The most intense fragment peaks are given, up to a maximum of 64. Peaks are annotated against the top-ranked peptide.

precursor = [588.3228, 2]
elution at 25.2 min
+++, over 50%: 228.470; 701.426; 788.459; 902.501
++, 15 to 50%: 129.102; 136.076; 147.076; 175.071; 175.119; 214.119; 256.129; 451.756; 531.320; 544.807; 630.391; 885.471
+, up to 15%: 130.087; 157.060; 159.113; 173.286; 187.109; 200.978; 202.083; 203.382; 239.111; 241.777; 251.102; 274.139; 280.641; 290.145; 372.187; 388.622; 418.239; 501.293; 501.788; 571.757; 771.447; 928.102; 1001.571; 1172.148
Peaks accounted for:
| m/z | ion |
|---|---|
| 175.119 | y(1) +R |
| 290.145 | y(2) +D |
| 418.239 | y(3) +K |
| 531.320 | y(4) +L |
| 630.391 | y(5) +V |
| 701.426 | y(6) +A |
| 788.459 | y(7) +S |
| 902.501 | y(8) +N |
| 451.756 | y(8)++ |
| 1001.571 | y(9) +V |
| 501.293 | y(9)++ |
| 544.807 | y(10)++ +S |
| 175.071 | b(2) +SS |
| 274.139 | b(3) +V |
| 885.471 | y(8)-NH3 |
| 157.060 | b(2)-H2O |
| 256.129 | b(3)-H2O |
| 147.076 | a(2) |
| 159.113 | internal SV-CO |
| 187.109 | internal SV |
| 202.083 | internal NS |
| 214.119 | internal VN |
| 372.187 | internal VNSA |
Peptide: SSVNSAVLKDR
How sure: 0.99
Modifications: none
Calculated mass: 1174.6306 Da
Error: +0.4 ppm
Share of listed intensity explained: 74%
Taxon: Homo sapiens
Observed mass: 1174.631 Da
Order taken from the database: none

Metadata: Source organism: Homo sapiens. Sample conditions: strain: HEK-293T; material: nuclear extract; extract: mNeonGreen-Trap immunoprecipitation. Enzyme: trypsin. Spectra were recorded on Orbitrap Exploris 480 using HCD fragmentation.